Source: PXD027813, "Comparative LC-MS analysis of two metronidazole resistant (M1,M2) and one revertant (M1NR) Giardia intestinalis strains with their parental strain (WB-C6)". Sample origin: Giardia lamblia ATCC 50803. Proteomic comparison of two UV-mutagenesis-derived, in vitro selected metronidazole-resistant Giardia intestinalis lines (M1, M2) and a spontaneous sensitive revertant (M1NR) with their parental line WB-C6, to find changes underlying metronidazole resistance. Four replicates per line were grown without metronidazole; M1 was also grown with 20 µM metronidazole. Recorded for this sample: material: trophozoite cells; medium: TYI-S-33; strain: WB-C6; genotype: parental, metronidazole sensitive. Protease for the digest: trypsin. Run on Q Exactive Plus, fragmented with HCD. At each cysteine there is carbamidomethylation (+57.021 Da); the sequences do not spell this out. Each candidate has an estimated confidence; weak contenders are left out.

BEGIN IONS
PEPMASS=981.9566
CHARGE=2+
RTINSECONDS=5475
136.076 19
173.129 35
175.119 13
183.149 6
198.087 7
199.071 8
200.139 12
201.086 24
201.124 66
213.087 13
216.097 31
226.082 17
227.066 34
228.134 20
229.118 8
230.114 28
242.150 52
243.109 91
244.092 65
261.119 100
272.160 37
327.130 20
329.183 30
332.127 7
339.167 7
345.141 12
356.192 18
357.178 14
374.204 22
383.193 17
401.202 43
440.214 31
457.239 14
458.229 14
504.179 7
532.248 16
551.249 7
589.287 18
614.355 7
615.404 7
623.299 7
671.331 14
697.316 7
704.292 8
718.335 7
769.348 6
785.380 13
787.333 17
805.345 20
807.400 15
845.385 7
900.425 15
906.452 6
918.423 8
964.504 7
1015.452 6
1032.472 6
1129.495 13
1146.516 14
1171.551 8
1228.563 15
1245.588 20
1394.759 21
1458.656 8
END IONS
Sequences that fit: {"SLAEMGDTLNNVETNLQN": "high"}
Elemental formula: C79H131N23O33S
Calculated monoisotopic mass: 1961.9000 Da
Precursor error: -0.7 ppm
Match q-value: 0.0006
Measured neutral mass: 1961.899 Da
Ions assigned:
173.129  a2
198.087  internal-TN-H2O
200.139  internal-LN-CO
201.086  internal-AE
201.124  b2
216.097  internal-TN
228.134  internal-LN
229.118  internal-VE
242.150  internal-LQ
243.109  y2-H2O
244.092  y2-NH3
261.119  y2
272.160  b3
327.130  internal-ETN-H2O
329.183  internal-TLN
332.127  internal-AEM
345.141  internal-ETN
356.192  y3-H2O
357.178  y3-NH3
374.204  y3
383.193  b4-H2O
401.202  b4
457.239  internal-TNLQ
532.248  b5
589.287  y5
704.292  b7
718.335  y6
787.333  b8-H2O
805.345  b8
900.425  b9-H2O
918.423  b9
1015.452  b10-NH3
1032.472  b10
1129.495  b11-NH3
1146.516  b11
1228.563  b12-NH3
1245.588  b12
1458.656  b14-NH3